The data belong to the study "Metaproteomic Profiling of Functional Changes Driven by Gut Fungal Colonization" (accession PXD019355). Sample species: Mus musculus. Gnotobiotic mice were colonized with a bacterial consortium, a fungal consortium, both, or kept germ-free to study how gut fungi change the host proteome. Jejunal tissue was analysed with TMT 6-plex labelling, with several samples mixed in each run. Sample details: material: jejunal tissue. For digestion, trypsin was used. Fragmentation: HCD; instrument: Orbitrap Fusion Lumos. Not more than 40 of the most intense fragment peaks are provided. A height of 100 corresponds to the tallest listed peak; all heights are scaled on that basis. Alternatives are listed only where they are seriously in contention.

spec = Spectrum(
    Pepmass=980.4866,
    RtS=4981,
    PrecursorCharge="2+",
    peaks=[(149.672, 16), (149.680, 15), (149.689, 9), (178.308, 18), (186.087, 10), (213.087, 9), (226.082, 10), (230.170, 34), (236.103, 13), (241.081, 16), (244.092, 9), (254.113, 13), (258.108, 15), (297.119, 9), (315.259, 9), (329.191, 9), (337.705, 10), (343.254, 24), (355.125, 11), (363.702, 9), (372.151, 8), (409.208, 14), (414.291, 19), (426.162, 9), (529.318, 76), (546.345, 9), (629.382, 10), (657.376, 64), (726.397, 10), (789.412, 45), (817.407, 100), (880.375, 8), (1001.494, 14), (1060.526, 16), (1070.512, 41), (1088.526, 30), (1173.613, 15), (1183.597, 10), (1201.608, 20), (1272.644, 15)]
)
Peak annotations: 343.254 (b1 +[TMT6plex]-I), 414.291 (b2 +A), 529.318 (b3 +D), 657.376 (b4 +Q), 817.407 (b5 +C[Carbamidomethyl]), 1001.494 (b7 +PS), 1088.526 (b8 +S), 1201.608 (b9 +L), 1272.644 (b10 +A), 186.087 (y2-H2O), 1070.512 (b8-H2O), 1183.597 (b9-H2O), 315.259 (a1), 629.382 (a4), 789.412 (a5), 1060.526 (a8), 1173.613 (a9), 244.092 (int(DQ)), 258.108 (int(QE)), 372.151 (int(QEN)), 230.170 (intact tag)
Potential peptides:
* [TMT6plex]-IADQC[Carbamidomethyl]PSSLAIQENAN (almost certain, 99%)
Formula: C78[13C]4H135N22[15N]O30S
Precursor error: +0.8 ppm
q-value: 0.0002
Source protein: Fructose-bisphosphate aldolase B (Aldob, Q91Y97)
Position in protein: 154-169
Measured neutral mass: 1958.959 Da
Termini: one end was not made by the enzyme
Order not shown by the fragments: P6-S7, I11-N16